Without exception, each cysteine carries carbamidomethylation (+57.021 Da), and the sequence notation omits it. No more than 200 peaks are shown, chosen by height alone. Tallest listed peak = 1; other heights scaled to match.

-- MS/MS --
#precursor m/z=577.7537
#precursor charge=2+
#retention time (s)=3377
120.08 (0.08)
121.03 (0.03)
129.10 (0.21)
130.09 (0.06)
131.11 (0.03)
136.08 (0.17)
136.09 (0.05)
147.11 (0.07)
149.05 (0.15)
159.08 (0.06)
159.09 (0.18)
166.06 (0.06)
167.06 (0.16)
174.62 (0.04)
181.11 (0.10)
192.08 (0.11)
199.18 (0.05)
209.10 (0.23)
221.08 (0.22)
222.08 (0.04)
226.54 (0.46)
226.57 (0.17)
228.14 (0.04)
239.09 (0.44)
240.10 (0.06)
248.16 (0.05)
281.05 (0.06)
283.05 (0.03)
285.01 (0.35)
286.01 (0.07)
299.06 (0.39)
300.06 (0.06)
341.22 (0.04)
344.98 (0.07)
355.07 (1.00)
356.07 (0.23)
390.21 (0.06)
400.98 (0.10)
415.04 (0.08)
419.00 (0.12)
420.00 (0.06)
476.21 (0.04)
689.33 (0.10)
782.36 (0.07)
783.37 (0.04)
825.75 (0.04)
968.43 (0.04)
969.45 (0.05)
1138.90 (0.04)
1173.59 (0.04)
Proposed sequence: ADWEEEFTK
Match confidence: 90%
PTMs: none; Formula: C52H71N11O19; Calculated mass: 1153.4928 Da; Error: +0.1 ppm; Intensity explained: 13%; Bond coverage: 4 of 8
Annotated peaks: 147.11 [y1+ +K]; 248.16 [y2+ +T]; 782.36 [y6+]; 968.43 [y7+ +W]; 129.10 [y1-H2O+]; 130.09 [y1-NH3+]; 476.21 [y7-NH3++]; 159.08 [a2+]; 120.08 [Imm-F]; 159.09 [Imm-W]

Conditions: The sample comes from Fomitopsis pinicola. Digestion was done with trypsin. Note that the instrument was Orbitrap Exploris 480.